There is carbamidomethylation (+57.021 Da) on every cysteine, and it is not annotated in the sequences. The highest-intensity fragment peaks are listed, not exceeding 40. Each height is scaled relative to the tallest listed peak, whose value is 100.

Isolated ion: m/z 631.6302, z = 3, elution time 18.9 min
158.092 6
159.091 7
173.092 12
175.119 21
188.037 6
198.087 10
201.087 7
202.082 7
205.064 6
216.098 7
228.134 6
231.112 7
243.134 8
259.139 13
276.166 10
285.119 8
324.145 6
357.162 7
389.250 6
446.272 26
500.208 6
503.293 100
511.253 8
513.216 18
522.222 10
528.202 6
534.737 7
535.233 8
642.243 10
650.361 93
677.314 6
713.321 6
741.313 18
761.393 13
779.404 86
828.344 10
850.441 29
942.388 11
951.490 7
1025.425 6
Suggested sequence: GM(+15.99)WHNVSNTAEFGGLTR (firm)
Elemental formula: C81H121N25O26S
Error: +2.8 ppm
Matched intensity: 91%
Cleavages seen: 14 of 16
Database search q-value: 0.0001
Protein: Ketol-acid reductoisomerase (NADP(+)) (ilvC, O27491)
Position in protein: 245-261
Taxon: Methanothermobacter thermautotrophicus
Neutral mass: 1891.869 Da
Order not fixed by the main ion series: G1-M2, W3-H4
Peaks accounted for: y5 = 503.293 | y6 = 650.361 | y7 = 779.404 | y8 = 850.441 | y4 = 446.272 | y1 = 175.119 | b6 = 741.313 | b9-H2O++ = 513.216 | y7-H2O = 761.393 | y2-NH3 = 259.139 | int(TA) = 173.092 | b8 = 942.388 | y2 = 276.166 | b7 = 828.344 | b5 = 642.243 | b9++ = 522.222 | int(NT-H2O) = 198.087 | int(NT) = 216.098 | imm W = 159.091 | y9 = 951.490 | int(SN) = 202.082 | int(AE) = 201.087 | b2 = 205.064 | a4 = 500.208 | int(GGL) = 228.134 | y3 = 389.250 | b9-H2O = 1025.425 | b6-CH4SO = 677.314 | a6 = 713.321 | int(WH) = 324.145 | b4 = 528.202 | y1-NH3 = 158.092

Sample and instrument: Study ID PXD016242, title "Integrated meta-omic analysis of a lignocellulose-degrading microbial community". The sample: organism: SEM1b microbial consortium (Ruminiclostridium thermocellum, Coprothermobacter proteolyticus, Methanothermobacter thermautotrophicus and others); material: cells from culture; medium: spruce cellulose medium; time: 13 h. The proteins underwent trypsin digestion. Mass spectrometer Q Exactive, fragmentation HCD.